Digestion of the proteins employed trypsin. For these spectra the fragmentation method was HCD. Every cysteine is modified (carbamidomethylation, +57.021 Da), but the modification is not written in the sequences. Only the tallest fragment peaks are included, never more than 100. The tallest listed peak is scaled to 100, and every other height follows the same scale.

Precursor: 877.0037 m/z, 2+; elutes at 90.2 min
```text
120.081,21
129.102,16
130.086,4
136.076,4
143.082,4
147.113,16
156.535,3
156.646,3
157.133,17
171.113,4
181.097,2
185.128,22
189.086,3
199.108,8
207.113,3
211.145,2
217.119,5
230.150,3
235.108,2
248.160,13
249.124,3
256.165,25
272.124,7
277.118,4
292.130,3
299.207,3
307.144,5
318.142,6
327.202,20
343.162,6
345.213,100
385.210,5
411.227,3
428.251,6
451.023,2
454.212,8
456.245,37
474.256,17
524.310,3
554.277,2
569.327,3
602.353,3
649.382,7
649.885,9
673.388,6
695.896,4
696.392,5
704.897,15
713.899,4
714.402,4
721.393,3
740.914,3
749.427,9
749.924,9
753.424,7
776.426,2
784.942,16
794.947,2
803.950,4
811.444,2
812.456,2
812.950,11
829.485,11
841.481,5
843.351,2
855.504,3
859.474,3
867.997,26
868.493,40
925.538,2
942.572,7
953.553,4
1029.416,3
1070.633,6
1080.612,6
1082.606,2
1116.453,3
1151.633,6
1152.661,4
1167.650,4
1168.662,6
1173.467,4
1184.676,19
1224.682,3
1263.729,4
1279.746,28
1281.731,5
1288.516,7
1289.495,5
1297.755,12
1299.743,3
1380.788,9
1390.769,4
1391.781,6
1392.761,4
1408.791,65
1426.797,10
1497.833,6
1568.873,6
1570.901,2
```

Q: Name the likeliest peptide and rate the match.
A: ALAAELNQLRAKEPTK
Chance of being right: 99%

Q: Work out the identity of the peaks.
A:
y1-H2O: 129.102
y1-NH3: 130.086
int. AA: 143.082
y1: 147.113
a2: 157.133
int. PT-CO: 171.113
int. PT-H2O: 181.097
b2: 185.128
int. PT: 199.108
y2-H2O: 230.150
y2: 248.160
b3: 256.165
int. AAE: 272.124
a4: 299.207
b4: 327.202
y3: 345.213
int. LAAE: 385.210
a5: 428.251
b5: 456.245
y4: 474.256
b6: 569.327
y5: 602.353
y11^2+: 649.382
y11^2+ isotope: 649.885
y6: 673.388
b13-H2O^2+: 695.896
b13-NH3^2+: 696.392
b13^2+: 704.897
y12^2+: 713.899
y12^2+ isotope: 714.402
y13-NH3^2+: 740.914
y13^2+: 749.427
y13^2+ isotope: 749.924
b14^2+: 753.424
y14-NH3^2+: 776.426
y14^2+: 784.942
b15-H2O^2+: 794.947
b15^2+: 803.950
y7-NH3: 812.456
y7: 829.485
y15^2+: 841.481
parent-H2O^2+: 867.997
parent-NH3^2+: 868.493
y8-NH3: 925.538
y8: 942.572
y9: 1070.633
b10: 1080.612
y10-NH3: 1167.650
y10: 1184.676
b12: 1279.746
y11: 1297.755
a13: 1380.788
b13-H2O: 1390.769
b13-H2O isotope: 1391.781
b13: 1408.791
y12: 1426.797
y13: 1497.833
y14: 1568.873

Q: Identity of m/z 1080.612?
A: m/z 1080.612 = b10; the first 10 residues (ALAAELNQLR), charge 1+.

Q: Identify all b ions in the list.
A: b2, b3, b4, b5, b6, b10, b12, b13, b14 and b15.

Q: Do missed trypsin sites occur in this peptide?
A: Count: 2. Location: after R10 and K12.

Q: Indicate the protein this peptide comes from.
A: Glial fibrillary acidic protein (GFAP, P14136), residues 96 to 111.